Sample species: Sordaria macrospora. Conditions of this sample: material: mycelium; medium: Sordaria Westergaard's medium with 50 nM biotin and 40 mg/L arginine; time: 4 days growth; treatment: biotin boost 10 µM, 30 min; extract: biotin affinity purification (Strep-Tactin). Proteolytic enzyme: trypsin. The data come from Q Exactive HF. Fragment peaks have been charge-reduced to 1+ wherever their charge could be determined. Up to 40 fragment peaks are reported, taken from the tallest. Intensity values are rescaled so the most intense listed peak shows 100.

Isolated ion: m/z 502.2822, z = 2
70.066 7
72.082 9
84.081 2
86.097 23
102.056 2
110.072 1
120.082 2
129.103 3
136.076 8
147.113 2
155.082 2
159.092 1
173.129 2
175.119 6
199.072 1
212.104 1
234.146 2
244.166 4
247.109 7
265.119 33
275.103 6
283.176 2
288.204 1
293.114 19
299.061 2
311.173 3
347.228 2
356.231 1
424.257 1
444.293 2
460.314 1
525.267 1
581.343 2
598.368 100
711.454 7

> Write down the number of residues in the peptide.
Residues: 9.

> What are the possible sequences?
EYLPGGVLR (0.95)

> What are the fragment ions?
ion	m/z
y6	598.368
a2	265.119
immonium L/I	86.097
b2	293.114
immonium V	72.082
immonium Y	136.076
immonium P	70.066
y7	711.454
b2-H2O	275.103
y1	175.119
int. PGGV	311.173
y4	444.293
y6-NH3	581.343
int. PG	155.082
a1	102.056
int. PGGVL	424.257
y2	288.204
int. PGG	212.104
y7^2	356.231

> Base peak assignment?
m/z 598.368: y6, the last 6 residues (PGGVLR), charge 1+.

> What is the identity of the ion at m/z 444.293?
Assignment for m/z 444.293: y4, i.e. the last 4 residues (GVLR), charge 1+.

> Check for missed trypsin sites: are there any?
No site was missed.

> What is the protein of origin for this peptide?
Serine/threonine-protein phosphatase 2A activator (SMACR_03446, A0A8S8ZVF7), residues 211 to 219.